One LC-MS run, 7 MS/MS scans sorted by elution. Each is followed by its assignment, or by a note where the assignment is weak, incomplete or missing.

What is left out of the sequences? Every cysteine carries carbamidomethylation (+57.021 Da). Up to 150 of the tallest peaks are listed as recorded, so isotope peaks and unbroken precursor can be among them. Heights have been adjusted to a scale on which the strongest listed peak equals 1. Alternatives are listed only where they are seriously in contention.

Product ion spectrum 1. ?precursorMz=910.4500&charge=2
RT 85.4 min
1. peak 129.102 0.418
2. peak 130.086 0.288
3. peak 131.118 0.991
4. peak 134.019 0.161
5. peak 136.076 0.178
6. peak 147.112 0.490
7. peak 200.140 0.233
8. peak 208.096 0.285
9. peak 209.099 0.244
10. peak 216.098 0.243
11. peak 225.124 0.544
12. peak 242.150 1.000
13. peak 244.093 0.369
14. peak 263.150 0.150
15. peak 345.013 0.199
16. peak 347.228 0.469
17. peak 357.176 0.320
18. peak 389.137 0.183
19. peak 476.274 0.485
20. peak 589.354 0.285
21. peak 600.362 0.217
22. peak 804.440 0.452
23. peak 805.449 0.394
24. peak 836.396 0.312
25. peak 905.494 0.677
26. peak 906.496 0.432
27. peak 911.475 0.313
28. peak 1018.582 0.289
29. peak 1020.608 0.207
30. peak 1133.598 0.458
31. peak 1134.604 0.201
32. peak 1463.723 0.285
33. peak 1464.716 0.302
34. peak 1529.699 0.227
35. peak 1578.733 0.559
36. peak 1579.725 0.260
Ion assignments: no ion series assigned
Best candidate: none found

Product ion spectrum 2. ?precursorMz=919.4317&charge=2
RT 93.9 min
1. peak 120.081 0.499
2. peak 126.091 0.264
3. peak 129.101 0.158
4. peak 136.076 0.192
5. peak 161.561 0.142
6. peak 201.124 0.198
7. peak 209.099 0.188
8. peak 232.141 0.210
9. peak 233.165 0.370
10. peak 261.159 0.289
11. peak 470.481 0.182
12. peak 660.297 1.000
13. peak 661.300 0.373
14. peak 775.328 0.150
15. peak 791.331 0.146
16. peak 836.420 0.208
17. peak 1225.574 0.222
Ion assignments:
- y2 +GR, 232.141
- y6, 660.297
- y7 +D, 775.328
- b2 +FL, 261.159
- a2, 233.165
- imm(F), 120.081
- y6 iso1, 661.300
Best candidate: FLVEDNMIVDPSEDGR at M+2 0.90
Elemental formula: C78H122N20O29S

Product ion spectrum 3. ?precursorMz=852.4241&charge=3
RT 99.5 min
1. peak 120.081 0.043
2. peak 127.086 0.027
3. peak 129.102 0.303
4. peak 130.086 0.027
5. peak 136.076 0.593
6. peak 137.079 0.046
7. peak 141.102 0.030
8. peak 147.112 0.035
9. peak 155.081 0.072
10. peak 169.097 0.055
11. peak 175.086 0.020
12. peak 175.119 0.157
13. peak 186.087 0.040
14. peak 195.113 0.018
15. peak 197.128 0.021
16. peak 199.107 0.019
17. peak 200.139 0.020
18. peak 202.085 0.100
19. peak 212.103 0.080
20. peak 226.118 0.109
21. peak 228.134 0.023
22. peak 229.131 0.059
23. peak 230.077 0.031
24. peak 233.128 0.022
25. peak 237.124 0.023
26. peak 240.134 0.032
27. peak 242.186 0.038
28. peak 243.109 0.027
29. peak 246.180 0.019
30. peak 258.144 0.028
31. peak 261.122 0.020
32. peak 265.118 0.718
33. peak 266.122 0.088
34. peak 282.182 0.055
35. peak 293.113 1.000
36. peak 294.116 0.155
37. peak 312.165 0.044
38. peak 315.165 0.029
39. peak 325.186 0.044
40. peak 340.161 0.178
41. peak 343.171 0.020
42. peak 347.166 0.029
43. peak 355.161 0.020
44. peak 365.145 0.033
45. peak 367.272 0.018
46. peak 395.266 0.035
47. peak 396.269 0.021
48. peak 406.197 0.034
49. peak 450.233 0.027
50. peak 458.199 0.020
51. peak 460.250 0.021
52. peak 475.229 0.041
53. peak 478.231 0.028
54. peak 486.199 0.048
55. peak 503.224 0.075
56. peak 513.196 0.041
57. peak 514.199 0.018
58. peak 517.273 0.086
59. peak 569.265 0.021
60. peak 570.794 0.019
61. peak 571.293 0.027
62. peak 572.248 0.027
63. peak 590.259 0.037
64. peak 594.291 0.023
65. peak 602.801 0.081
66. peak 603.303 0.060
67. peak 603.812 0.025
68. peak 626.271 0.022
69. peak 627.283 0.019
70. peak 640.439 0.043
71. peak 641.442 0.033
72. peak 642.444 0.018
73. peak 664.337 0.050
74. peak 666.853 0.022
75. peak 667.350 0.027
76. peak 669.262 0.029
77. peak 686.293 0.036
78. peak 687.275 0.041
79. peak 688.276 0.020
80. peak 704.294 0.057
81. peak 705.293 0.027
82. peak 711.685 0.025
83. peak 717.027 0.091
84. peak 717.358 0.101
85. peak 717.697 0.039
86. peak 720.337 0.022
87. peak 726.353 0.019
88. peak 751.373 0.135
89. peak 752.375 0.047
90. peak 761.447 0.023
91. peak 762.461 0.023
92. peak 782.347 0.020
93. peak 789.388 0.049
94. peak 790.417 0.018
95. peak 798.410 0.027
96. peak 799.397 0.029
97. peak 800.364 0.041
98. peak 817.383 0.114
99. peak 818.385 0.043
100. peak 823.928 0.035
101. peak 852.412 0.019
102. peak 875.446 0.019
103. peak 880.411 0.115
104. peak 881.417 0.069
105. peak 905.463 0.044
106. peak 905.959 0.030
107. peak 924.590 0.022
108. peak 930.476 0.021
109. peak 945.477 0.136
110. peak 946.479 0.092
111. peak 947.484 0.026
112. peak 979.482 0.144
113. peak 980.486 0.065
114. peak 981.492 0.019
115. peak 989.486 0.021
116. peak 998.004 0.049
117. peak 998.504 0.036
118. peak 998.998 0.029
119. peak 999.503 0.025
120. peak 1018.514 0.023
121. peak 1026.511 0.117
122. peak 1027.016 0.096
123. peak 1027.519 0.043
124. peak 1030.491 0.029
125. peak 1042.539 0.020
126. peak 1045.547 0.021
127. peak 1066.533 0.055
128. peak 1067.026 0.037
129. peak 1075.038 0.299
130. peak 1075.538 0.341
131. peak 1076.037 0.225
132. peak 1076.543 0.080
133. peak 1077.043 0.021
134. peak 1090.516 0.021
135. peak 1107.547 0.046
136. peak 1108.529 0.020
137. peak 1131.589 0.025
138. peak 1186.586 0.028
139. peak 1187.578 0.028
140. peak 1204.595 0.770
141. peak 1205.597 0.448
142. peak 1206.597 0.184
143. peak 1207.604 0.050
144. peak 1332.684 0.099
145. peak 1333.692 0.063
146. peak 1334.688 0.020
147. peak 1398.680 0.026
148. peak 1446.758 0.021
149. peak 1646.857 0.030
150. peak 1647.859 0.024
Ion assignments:
- y1 +R, 175.119
- y3 +GD, 347.166
- y4 +L, 460.250
- y5 +G, 517.273
- y6 +F, 664.337
- y7 +S, 751.373
- y8 +E, 880.411
- y9 +V, 979.482
- y10 +Q, 1107.547
- y11 +P, 1204.595
- y11^2, 602.801
- y12 +K, 1332.684
- y12^2, 666.853
- y15 +SNL, 1646.857
- y15^2, 823.928
- y16^2 +Y, 905.463
- y18^2 +GQ, 998.004
- y19^2 +G, 1026.511
- y20^2 +P, 1075.038
- y20^3, 717.027
- y21^2 +I, 1131.589
- b2 +YE, 293.113
- b3 +I, 406.197
- y10-NH3, 1090.516
- y11-H2O, 1186.586
- y11-NH3, 1187.578
- y11-NH3^2, 594.291
- y18-NH3^2, 989.486
- y20-NH3^2, 1066.533
- a2, 265.118
- internal-PG-CO, 127.086
- internal-PG, 155.081
- internal-GQ, 186.087
- internal-NL-CO, 200.139
- internal-PGG, 212.103
- internal-PQ, 226.118
- internal-NL, 228.134
- internal-LK, 242.186
- internal-GGQ, 243.109
- internal-SNL, 315.165
- internal-PQV, 325.186
- internal-PGGQ, 340.161
- internal-YSN, 365.145
- internal-YSNL, 478.231
- internal-PGGQY, 503.224
- internal-PGGQYS, 590.259
- imm(F), 120.081
- imm(Y), 136.076
- imm(Y) iso1, 137.079
- a2 iso1, 266.122
- b2 iso1, 294.116
- y11^2 iso1, 603.303
- y12^2 iso1, 667.350
- y20^3 iso1, 717.358
- y20^3 iso2, 717.697
- y7 iso1, 752.375
- y8 iso1, 881.417
- y16^2 iso1, 905.959
- y9 iso1, 980.486
- y9 iso2, 981.492
- y18^2 iso1, 998.504
- y18^2 iso2, 998.998
- y18^2 iso3, 999.503
- y19^2 iso1, 1027.016
- y19^2 iso2, 1027.519
- y20-NH3^2 iso1, 1067.026
- y20^2 iso1, 1075.538
- y20^2 iso2, 1076.037
- y20^2 iso3, 1076.543
- y11 iso1, 1205.597
- y11 iso2, 1206.597
- y11 iso3, 1207.604
- y12 iso1, 1333.692
- y12 iso2, 1334.688
- y15 iso1, 1647.859
Best candidate: YEIPGGQYSNLKPQVESFGLGDR at M+1 0.99
Elemental formula: C114H172N30O37

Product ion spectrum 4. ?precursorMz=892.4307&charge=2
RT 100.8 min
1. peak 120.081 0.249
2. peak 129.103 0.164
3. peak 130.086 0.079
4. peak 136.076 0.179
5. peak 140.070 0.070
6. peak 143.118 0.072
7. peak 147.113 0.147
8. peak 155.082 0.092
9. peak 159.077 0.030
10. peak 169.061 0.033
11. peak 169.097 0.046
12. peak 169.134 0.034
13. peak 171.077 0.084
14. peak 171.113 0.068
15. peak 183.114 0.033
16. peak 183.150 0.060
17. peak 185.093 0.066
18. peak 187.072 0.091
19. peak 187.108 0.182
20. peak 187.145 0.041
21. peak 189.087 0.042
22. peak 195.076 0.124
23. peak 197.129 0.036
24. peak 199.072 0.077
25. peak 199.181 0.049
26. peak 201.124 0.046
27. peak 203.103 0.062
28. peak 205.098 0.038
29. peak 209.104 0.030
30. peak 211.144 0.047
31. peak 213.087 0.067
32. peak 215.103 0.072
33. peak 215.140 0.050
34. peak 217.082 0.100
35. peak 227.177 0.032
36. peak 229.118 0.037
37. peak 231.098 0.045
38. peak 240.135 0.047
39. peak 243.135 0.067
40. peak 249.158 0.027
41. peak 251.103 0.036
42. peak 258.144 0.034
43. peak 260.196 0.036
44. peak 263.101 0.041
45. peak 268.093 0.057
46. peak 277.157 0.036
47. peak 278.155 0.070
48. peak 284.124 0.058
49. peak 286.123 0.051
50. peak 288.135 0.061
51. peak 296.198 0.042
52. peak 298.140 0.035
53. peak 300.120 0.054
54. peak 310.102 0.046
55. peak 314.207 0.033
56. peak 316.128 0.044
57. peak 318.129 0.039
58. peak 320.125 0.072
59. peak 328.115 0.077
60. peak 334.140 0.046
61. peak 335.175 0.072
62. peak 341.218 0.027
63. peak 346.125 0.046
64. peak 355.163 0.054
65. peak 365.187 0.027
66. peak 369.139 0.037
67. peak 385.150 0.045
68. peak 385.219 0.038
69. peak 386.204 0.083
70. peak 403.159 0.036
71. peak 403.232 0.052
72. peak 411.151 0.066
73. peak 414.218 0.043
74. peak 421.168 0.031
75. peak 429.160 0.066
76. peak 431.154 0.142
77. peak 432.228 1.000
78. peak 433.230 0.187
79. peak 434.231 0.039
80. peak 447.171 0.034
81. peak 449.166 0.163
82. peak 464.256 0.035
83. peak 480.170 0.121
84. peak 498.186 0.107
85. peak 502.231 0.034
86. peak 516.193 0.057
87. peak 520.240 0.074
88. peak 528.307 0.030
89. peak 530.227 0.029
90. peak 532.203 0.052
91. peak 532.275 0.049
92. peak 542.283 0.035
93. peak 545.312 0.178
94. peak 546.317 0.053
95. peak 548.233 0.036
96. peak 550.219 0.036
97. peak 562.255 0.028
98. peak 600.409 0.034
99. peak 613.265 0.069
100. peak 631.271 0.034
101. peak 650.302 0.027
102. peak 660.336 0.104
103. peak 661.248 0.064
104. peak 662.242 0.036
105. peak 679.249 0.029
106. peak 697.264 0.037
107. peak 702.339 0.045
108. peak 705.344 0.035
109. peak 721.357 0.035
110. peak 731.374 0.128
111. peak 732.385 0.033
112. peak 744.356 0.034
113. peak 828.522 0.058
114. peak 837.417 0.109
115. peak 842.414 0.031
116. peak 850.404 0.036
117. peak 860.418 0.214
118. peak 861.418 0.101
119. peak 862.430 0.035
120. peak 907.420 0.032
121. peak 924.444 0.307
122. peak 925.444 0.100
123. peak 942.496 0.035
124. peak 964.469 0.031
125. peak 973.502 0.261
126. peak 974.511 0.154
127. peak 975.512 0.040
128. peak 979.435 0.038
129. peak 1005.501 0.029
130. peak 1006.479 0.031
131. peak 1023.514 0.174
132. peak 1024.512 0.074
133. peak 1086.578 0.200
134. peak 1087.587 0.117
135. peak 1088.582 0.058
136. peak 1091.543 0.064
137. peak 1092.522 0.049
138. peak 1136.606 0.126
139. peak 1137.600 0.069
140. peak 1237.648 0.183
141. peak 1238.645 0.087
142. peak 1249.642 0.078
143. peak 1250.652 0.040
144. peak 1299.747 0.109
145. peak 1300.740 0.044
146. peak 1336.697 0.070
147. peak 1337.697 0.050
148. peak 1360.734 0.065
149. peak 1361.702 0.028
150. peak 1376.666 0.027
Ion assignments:
- y1 +K, 147.113
- y2 +M, 278.155
- y3 +G, 335.175
- y4 +P, 432.228
- y5 +L, 545.312
- y6 +D, 660.336
- y7 +A, 731.374
- y8 +E, 860.418
- y9 +I, 973.502
- y10 +L, 1086.578
- y11 +Y, 1249.642
- y12 +S, 1336.697
- b2 +ET, 231.098
- b3 +D, 346.125
- b4 +T, 447.171
- b6 +SY, 697.264
- y1-H2O, 129.103
- y1-NH3, 130.086
- y4-H2O, 414.218
- y8-H2O, 842.414
- b2-H2O, 213.087
- b3-H2O, 328.115
- b4-H2O, 429.160
- b5-H2O, 516.193
- b6-H2O, 679.249
- a2, 203.103
- a3, 318.129
- internal-PGM, 286.123
- imm(Y), 136.076
- y4 iso1, 433.230
- y4 iso2, 434.231
- y5 iso1, 546.317
- y8 iso1, 861.418
- y9 iso1, 974.511
- y9 iso2, 975.512
- y10 iso1, 1087.587
- y10 iso2, 1088.582
- y11 iso1, 1250.652
- y12 iso1, 1337.697
Best candidate: ETDTSYLIEADLPGMK at M+1 0.99
Elemental formula: C77H123N17O29S

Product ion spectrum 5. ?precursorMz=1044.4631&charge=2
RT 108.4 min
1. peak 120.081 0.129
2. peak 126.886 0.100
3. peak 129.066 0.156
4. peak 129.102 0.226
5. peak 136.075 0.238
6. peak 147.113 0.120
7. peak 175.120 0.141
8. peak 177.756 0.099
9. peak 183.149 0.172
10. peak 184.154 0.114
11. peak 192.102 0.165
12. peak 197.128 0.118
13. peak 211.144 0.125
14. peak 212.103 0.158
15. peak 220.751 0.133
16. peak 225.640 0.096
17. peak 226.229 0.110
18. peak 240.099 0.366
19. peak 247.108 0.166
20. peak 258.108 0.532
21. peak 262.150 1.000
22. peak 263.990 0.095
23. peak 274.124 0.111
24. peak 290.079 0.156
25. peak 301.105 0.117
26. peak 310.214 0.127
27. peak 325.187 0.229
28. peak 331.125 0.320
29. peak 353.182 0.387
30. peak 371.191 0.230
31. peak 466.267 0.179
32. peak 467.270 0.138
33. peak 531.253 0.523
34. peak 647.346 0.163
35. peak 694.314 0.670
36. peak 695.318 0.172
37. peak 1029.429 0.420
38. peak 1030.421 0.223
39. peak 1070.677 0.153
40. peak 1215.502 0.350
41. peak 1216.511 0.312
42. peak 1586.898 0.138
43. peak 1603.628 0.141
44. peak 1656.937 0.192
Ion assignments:
- y1 +R, 175.120
- y2 +S, 262.150
- y5 +PGD, 531.253
- y6 +Y, 694.314
- y9 +GYD, 1029.429
- y10 +W, 1215.502
- y13 +CEV, 1603.628
- b2 +EQ, 258.108
- b3 +L, 371.191
- b2-H2O, 240.099
- b3-H2O, 353.182
- b4-H2O, 466.267
- internal-LC, 274.124
- internal-CE, 290.079
- imm(Y), 136.075
- y6 iso1, 695.318
- y10 iso1, 1216.511
Best candidate: EQLLCEVWGYDYPGDSR at M+1 0.99
Elemental formula: C92H131N23O31S

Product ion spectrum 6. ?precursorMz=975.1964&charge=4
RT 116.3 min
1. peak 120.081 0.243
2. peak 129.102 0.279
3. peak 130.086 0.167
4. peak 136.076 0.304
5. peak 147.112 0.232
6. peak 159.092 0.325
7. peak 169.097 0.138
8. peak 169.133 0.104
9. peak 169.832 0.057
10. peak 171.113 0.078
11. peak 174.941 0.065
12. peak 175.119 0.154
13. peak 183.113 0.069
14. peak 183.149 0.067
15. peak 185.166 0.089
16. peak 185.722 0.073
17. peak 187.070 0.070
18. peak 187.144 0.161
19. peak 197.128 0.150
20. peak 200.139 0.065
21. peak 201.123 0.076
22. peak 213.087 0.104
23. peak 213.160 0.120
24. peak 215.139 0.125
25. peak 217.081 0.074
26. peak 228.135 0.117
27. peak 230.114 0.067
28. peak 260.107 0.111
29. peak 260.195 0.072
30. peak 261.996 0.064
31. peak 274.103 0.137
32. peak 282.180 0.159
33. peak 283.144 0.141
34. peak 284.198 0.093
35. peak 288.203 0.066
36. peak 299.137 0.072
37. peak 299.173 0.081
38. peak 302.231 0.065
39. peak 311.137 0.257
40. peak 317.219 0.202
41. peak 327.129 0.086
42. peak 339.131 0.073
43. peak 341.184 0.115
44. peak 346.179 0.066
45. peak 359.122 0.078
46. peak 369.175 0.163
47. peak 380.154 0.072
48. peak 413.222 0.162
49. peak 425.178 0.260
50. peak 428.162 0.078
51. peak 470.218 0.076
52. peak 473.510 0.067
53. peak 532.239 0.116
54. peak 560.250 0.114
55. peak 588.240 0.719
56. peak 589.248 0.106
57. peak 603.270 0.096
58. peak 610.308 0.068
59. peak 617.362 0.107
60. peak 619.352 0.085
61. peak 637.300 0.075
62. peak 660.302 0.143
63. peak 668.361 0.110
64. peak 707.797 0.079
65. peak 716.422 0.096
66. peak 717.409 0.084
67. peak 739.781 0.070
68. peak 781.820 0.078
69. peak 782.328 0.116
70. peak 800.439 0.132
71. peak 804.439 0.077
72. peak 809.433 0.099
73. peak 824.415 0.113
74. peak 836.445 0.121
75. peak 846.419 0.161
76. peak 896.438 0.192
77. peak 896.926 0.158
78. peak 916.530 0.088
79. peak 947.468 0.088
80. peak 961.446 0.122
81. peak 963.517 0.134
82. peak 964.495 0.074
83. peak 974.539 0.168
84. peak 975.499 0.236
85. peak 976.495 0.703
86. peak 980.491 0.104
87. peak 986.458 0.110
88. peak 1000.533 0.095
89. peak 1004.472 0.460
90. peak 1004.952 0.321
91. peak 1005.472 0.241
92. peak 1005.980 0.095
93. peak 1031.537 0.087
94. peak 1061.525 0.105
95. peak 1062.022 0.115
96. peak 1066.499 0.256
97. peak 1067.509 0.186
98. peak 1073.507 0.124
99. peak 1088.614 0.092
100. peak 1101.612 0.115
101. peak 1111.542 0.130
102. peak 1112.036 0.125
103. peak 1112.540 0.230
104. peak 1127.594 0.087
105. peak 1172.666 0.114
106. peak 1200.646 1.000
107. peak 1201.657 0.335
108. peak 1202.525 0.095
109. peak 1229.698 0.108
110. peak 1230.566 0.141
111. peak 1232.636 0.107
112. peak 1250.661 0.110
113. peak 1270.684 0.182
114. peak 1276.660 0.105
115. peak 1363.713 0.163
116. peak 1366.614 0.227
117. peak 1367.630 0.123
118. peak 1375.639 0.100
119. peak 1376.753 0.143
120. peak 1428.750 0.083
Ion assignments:
- y1 +K, 147.112
- y2 +L, 260.195
- y3 +G, 317.219
- y9, 1066.499
- y11 +HY, 1366.614
- y14^2 +PAL, 824.415
- y16^2 +GS, 896.438
- y18^2 +SE, 1004.472
- y20^2 +TI, 1111.542
- b10, 1073.507
- b11 +E, 1202.525
- b14^2 +DNM, 781.820
- y1-H2O, 129.102
- y1-NH3, 130.086
- b4-H2O, 428.162
- b13-NH3^2, 707.797
- internal-SEG, 274.103
- internal-PAL, 282.180
- internal-MLT, 346.179
- internal-EDN, 359.122
- imm(F), 120.081
- imm(Y), 136.076
- imm(W), 159.092
- b14^2 iso1, 782.328
- y9 iso1, 1067.509
- y20^2 iso1, 1112.036
- y20^2 iso2, 1112.540
Best candidate: DGSWDDGKLVEDNMLTISEGSPALHYGQQCFEGLK at M+1 0.65; alternatively DGSWDDGKLVEDN[+0.9840]MLTISEGSPALHYGQQCFEGLK 0.25

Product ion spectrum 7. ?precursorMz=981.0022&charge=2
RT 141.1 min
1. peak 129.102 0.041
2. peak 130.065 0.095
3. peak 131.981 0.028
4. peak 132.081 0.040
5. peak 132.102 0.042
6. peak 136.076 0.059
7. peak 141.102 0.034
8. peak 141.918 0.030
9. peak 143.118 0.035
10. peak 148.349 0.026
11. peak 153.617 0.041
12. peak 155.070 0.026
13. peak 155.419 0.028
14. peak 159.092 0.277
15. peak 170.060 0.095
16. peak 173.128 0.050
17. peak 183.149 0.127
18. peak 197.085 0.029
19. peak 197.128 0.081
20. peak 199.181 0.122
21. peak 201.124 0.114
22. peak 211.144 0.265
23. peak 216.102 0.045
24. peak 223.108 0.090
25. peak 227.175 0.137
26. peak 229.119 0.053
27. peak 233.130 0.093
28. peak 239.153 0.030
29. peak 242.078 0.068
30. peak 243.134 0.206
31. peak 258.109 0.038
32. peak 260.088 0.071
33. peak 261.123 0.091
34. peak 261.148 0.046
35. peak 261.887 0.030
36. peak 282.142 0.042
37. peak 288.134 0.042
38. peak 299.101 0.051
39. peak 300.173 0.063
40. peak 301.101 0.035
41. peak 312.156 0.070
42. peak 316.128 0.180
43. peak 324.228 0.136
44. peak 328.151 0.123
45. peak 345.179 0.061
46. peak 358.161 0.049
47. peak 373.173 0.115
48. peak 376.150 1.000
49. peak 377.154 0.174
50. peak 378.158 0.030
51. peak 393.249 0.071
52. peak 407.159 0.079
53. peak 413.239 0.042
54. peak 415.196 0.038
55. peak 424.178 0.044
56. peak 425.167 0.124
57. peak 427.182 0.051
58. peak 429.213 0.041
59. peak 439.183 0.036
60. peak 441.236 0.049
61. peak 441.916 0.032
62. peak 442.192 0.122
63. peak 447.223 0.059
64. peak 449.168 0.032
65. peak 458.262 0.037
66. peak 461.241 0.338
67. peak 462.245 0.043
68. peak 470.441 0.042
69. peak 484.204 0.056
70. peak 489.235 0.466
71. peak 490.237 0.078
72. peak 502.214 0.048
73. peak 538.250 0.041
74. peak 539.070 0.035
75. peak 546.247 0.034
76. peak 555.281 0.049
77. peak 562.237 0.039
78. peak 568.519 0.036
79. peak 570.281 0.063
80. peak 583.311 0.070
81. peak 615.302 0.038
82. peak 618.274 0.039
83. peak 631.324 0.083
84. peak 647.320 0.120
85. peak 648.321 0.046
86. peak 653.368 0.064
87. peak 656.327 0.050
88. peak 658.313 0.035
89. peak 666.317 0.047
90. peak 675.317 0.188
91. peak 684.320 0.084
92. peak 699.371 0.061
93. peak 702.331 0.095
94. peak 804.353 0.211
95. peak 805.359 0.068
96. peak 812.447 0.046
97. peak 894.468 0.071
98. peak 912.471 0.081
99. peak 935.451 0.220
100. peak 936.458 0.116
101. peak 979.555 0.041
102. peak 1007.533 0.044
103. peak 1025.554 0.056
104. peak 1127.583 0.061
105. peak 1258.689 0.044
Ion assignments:
- y1 +L, 132.102
- y2 +E, 261.148
- y3 +W, 447.223
- y7, 935.451
- y10 +PLI, 1258.689
- b3 +GSD, 260.088
- b4 +L, 373.173
- b5 +E, 502.214
- b7 +SL, 702.331
- b9 +PL, 912.471
- b10 +I, 1025.554
- y2-H2O, 243.134
- y3-H2O, 429.213
- b3-H2O, 242.078
- b5-H2O, 484.204
- b7-H2O, 684.320
- b9-H2O, 894.468
- b10-H2O, 1007.533
- a4, 345.179
- internal-LPL, 324.228
- internal-DLE, 358.161
- internal-PYD, 376.150
- internal-DIW, 415.196
- internal-IPYD, 489.235
- internal-PYDIW, 675.317
- internal-PLIPYD, 699.371
- internal-PYDIWE, 804.353
- imm(Y), 136.076
- imm(W), 159.092
- internal-PYD iso1, 377.154
- internal-PYD iso2, 378.158
- internal-IPYD iso1, 490.237
- internal-PYDIWE iso1, 805.359
- y7 iso1, 936.458
Best candidate: GSDLESLPLIPYDIWEL at M+1 0.99
Elemental formula: C92H138N18O29

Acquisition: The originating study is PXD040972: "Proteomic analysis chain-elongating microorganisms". Conditions of this sample: organism: Clostridium kluyveri-dominated enrichment culture; material: cell pellet; medium: mineral medium. Digestion was done with trypsin. Peptides were fragmented with HCD and the spectra were recorded on Q Exactive.